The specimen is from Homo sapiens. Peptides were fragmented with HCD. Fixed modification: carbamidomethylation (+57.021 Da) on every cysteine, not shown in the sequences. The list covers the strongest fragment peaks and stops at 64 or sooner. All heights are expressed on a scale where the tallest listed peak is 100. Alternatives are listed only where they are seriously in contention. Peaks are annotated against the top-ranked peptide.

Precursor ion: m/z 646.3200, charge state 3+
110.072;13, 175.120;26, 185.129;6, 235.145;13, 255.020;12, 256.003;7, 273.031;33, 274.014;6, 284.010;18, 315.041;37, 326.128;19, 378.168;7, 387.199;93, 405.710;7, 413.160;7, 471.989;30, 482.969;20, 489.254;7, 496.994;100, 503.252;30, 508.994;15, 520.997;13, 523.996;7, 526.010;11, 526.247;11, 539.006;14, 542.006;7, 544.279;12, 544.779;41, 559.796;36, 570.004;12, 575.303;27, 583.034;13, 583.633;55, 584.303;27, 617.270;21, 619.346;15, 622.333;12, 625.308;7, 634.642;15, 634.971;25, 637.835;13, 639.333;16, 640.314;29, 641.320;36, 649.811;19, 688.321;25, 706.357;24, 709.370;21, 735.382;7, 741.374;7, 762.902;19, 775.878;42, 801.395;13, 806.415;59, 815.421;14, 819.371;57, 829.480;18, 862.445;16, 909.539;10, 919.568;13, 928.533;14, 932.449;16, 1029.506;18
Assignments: H immonium = 110.072, y1 = 175.120, int IA = 185.129, b3 = 326.128, y3 = 387.199, b4 = 413.160, b10++ = 503.252, b5 = 526.247, b11++ = 559.796, y16+++ = 583.633, b12++ = 625.308, b6 = 639.333, p-H2O+++ = 640.314, y12++ = 649.811, y6 = 688.321, y13++ = 706.357, b14-H2O++ = 709.370, y14++ = 762.902, b15++ = 775.878, y15++ = 806.415, y7 = 819.371, y8 = 932.449
Best hit: GMHSLIATGHLMSVDPDR
ID confidence: 99%
Competing matches: n/a
Modified residues: none; Monoisotopic mass: 1935.9295 Da; Explained intensity: 45%; Protein: Pre-rRNA-processing protein TSR1 homolog (TSR1, Q2NL82); Location: 674-691; Protein's organism: Homo sapiens; Residues whose order the peaks leave open: G1-M2, A7-H10, S13-D15, P16-D17